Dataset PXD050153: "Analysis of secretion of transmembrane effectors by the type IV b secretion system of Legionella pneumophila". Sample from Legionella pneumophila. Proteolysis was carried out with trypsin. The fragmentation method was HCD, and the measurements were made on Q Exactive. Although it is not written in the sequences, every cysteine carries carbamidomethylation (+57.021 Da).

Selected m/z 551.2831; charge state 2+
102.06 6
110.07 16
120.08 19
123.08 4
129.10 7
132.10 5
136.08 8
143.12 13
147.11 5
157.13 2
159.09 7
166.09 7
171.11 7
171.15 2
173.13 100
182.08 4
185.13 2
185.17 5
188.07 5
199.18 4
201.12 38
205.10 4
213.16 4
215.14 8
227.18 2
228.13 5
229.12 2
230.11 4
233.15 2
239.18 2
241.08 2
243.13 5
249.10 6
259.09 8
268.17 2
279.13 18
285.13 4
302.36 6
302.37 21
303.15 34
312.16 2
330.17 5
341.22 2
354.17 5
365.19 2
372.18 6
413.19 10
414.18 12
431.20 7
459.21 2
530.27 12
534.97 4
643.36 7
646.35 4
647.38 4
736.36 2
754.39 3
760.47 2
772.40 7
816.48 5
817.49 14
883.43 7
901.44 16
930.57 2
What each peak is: y1 = 166.09, y2 = 303.15, y3 = 431.20, y4 = 530.27, y5 = 643.36, y6 = 772.40, y7 = 901.44, b2 = 201.12, b3 = 330.17, b4 = 459.21, y2-H2O = 285.13, y3-H2O = 413.19, y3-NH3 = 414.18, y6-H2O = 754.39, y7-H2O = 883.43, b3-H2O = 312.16, a2 = 173.13, int. LV-CO = 185.17, int. LV = 213.16, int. LE-CO = 215.14, int. VQ = 228.13, int. EE-H2O = 241.08, int. LE = 243.13, int. EE = 259.09, int. LVQ = 341.22, int. LEE-H2O = 354.17, int. VQH = 365.19, int. LEE = 372.18, imm(E) = 102.06, imm(H) = 110.07, imm(F) = 120.08
Best match: SLEELVQHF - 99%
Calculated mass: 1100.5502 Da | Precursor mass error: +1.3 ppm | Matched intensity: 67% | From protein: DNA gyrase subunit B (gyrB, A0A378K0N5) | Specificity: one end was not made by the enzyme